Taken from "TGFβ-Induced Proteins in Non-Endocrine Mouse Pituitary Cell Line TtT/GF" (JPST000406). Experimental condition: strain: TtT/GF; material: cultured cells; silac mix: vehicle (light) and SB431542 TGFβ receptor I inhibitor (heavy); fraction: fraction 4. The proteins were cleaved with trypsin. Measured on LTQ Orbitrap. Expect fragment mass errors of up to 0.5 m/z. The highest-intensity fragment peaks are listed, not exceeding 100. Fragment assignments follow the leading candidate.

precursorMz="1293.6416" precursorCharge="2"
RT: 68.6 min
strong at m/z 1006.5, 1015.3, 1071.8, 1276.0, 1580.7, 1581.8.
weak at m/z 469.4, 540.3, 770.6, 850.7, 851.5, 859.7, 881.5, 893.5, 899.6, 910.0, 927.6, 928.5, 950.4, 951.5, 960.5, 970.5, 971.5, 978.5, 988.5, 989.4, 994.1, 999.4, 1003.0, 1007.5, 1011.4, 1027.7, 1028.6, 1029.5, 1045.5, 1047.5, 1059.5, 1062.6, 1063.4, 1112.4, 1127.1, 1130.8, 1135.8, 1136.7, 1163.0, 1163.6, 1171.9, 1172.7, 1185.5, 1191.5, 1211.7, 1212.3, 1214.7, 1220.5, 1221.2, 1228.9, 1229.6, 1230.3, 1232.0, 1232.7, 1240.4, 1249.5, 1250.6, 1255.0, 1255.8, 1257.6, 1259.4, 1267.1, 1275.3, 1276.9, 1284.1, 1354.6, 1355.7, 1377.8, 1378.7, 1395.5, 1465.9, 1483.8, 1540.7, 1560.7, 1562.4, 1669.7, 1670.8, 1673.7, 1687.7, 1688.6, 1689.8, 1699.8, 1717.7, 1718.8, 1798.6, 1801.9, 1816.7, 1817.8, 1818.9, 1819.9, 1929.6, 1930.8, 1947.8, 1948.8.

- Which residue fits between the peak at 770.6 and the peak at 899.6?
  That is a gap of 129.0, so it matches glutamate (E) (residue mass 129.0).

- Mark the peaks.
  y4 469.4; b5-H2O 540.3; y7 770.6; b8-H2O 851.5; y8-H2O 881.5; y8 899.6; a9 978.5; b9-H2O 988.5; b9-H2O 13C 989.4; b9 1006.5; b9 13C 1007.5; y17 2+ 1015.3; y9 1028.6; y18 2+ 1071.8; b11-H2O 1214.7; y21 2+ 1229.6; b11 1232.7; y11 1354.6; y11 13C 1355.7; y12 1483.8; b13-H2O 1540.7; y13 1580.7; y13 13C 1581.8; b14-H2O 1669.7; b14-H2O 13C 1670.8; y14-H2O 1699.8; y14 1717.7; y14 13C 1718.8; y15-NH3 1801.9; b15 1816.7; b15 13C 1817.8; y15 1818.9; y15 13C 1819.9; b16 1947.8; b16 13C 1948.8

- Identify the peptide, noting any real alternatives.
  1) ESVELPLTHPEYYEEMGIKPPK, probability 99%

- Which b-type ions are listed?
  b9, b11, b15 and b16.

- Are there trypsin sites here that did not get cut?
  No missed sites.

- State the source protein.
  26S proteasome regulatory subunit 4 (Psmc1, P62192), residues 199 to 220.